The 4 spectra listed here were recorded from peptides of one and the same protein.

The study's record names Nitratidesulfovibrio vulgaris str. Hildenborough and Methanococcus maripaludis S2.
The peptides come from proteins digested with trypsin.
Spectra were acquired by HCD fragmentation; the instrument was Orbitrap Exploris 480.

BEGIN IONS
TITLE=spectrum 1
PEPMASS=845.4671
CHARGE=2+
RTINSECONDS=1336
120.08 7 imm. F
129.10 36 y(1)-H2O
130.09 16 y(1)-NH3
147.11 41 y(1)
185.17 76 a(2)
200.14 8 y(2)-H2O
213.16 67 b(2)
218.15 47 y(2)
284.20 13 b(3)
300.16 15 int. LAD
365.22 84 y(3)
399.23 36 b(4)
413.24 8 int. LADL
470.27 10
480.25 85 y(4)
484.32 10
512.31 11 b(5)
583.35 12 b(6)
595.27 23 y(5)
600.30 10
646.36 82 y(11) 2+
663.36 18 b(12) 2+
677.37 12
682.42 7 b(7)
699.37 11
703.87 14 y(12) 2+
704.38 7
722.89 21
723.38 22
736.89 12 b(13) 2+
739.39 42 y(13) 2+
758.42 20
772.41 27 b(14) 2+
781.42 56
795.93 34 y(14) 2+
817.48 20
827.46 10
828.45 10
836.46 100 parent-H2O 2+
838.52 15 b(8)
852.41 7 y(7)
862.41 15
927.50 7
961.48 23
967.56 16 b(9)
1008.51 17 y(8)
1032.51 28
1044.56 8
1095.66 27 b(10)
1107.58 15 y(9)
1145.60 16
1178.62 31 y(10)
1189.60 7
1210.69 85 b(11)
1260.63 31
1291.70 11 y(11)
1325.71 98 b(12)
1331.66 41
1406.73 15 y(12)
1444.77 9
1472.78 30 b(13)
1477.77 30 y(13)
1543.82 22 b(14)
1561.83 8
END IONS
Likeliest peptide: VLADLAVREKDDFAK (almost certain, 99%)

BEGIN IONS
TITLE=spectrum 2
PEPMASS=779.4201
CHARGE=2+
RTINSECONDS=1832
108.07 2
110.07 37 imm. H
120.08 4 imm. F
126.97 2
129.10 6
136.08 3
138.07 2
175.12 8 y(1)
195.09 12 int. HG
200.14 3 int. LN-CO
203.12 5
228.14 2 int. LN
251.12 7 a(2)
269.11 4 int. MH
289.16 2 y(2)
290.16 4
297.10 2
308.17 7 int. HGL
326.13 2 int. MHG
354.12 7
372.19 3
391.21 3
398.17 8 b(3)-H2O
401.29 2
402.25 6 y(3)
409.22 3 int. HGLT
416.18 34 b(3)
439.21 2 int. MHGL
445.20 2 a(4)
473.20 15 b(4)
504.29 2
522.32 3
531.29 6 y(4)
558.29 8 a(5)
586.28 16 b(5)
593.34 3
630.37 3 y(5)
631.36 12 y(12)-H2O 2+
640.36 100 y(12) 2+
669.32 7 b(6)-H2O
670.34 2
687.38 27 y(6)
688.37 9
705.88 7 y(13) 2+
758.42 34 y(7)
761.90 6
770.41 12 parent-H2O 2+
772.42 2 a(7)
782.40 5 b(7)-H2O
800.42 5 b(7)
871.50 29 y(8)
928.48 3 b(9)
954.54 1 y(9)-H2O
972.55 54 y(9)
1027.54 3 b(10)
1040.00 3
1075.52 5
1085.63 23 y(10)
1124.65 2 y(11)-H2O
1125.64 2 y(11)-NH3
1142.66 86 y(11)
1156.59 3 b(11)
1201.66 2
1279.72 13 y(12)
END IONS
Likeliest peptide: FMHGLTLAGVELNR (almost certain, 99%)

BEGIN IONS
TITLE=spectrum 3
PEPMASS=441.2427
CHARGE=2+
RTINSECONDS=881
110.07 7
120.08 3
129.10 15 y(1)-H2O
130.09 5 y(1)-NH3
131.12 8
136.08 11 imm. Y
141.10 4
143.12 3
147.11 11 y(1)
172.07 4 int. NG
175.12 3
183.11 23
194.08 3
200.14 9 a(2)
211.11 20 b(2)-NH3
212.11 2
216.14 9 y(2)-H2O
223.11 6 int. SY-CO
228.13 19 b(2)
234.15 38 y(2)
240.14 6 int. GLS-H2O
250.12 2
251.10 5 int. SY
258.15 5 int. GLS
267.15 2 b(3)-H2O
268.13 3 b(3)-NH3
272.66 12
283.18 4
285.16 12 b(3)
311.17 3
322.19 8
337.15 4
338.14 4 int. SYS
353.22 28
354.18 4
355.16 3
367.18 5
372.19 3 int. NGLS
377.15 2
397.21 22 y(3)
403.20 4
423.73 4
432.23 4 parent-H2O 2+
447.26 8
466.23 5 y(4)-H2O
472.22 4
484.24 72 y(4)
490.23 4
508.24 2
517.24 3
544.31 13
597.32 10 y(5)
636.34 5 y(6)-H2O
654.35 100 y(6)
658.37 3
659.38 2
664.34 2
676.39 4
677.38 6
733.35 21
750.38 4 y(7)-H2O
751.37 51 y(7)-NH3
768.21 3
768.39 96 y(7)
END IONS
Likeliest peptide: LNGLSYSK (almost certain, 99%)

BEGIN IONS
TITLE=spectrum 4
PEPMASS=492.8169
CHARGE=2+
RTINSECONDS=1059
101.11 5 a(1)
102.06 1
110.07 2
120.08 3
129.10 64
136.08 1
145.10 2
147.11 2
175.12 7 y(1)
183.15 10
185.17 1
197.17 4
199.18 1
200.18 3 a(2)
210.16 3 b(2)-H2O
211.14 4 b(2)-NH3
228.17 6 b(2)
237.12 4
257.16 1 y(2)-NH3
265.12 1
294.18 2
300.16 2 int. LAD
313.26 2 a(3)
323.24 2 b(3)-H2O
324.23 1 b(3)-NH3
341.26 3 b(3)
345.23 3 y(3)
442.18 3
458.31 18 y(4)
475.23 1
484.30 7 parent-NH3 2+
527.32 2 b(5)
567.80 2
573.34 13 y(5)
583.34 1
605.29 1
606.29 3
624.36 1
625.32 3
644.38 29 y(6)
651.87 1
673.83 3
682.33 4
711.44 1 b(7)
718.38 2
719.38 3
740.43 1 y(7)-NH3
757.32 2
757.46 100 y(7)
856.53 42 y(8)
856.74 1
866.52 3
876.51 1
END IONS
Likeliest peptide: KVLADLAVR (almost certain, 99%)

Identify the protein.
Large ribosomal subunit protein bL20 (rplT, Q728R8, Nitratidesulfovibrio vulgaris).

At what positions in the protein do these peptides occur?
LNGLSYSK (70-77), FMHGLTLAGVELNR (78-91), KVLADLAVR (92-100), VLADLAVREKDDFAK (93-107).

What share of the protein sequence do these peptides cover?
38 of 117 residues, which is 32%.